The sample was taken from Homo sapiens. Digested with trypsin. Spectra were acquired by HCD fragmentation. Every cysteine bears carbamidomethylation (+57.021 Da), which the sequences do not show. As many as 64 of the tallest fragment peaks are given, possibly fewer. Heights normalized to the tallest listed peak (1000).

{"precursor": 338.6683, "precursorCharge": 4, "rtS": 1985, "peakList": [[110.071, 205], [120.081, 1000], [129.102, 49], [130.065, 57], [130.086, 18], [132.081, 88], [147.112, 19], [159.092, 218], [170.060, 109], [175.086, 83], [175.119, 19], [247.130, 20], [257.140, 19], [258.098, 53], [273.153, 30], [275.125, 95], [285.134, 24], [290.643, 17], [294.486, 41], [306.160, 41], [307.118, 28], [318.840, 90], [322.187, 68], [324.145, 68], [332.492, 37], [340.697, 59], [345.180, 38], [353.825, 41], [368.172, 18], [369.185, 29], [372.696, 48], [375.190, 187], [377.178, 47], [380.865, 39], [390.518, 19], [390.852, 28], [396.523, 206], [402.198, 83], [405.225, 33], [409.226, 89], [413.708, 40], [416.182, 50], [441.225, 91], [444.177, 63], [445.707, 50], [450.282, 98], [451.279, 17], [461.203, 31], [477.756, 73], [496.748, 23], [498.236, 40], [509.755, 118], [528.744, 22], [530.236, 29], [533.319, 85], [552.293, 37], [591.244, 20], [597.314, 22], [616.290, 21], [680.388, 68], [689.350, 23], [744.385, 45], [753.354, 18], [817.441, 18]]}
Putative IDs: {"FWHHFM[+15.9949]FRK": "99%"}
Mods: oxidation on M6; Formula: C67H86N18O11S; Matched intensity: 60%; Protein match: Cerberus (CER1, O95813); Species: Homo sapiens
Annotated peaks:
147.112 y1+
450.282 y3+
597.314 y4+
744.385 y5+
372.696 y5++
441.225 y6++
294.486 y6+++
509.755 y7++
402.198 y8+++
129.102 y1-H2O+
130.086 y1-NH3+
533.319 y4-CH4SO+
680.388 y5-CH4SO+
340.697 y5-CH4SO++
817.441 y6-CH4SO+
409.226 y6-CH4SO++
477.756 y7-CH4SO++
306.160 a2+
247.130 HH-CO internal
257.140 HF-CO internal
275.125 HH internal
285.134 HF internal
324.145 WH internal
461.203 WHH internal
110.071 immonium H
120.081 immonium F
159.092 immonium W